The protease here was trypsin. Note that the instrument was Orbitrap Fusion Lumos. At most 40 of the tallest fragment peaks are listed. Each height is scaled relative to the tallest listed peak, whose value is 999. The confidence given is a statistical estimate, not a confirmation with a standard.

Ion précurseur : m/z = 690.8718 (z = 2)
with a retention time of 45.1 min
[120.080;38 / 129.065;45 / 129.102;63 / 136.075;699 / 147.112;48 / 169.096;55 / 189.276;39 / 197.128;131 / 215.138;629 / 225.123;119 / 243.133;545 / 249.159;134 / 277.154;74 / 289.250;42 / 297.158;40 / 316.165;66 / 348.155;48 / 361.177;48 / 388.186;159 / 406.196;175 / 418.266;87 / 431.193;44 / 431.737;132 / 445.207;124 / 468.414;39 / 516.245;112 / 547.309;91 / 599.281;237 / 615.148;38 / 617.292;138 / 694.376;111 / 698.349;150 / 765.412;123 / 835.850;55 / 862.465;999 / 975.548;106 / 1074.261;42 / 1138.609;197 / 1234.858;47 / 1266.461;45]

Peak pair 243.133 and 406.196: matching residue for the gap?
Delta = 163.063; match: tyrosine (Y) (residue mass 163.063).

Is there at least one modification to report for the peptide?
No, there is none to report.

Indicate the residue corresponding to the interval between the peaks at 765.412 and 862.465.
They sit 97.053 apart, and that matches proline (P) (residue mass 97.053).

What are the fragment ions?
y1 at 147.112 | y4 at 418.266 | y5 at 547.309 | y6 at 694.376 | y7 at 765.412 | y8 at 862.465 | y8(2+) at 431.737 | y9 at 975.548 | y10 at 1138.609 | b2 at 243.133 | b3 at 406.196 | y1-H2O at 129.102 | b2-H2O at 225.123 | b3-H2O at 388.186 | a2 at 215.138 | int PA at 169.096 | int IY-CO at 249.159 | int IY at 277.154 | int PAF at 316.165 | int AFE at 348.155 | int PAFE at 445.207 | int PAFEA at 516.245 | int PAFEAT at 617.292 | immonium F at 120.080 | immonium Y at 136.075

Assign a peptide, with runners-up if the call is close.
EIYLPAFEATVK
Confidence: firm, 99%
Alternative assignments: none

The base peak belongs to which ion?
Identity of m/z 862.465: y8 - the last 8 residues (PAFEATVK), charge 1+.

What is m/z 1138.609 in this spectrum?
It is y10 at m/z 1138.609: the last 10 residues (YLPAFEATVK), charge 1+.

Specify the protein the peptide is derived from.
Candidate beta-glycosidase Glycoside hydrolase family 3 (Fjoh_0775, A5FLV3), residues 223 to 234.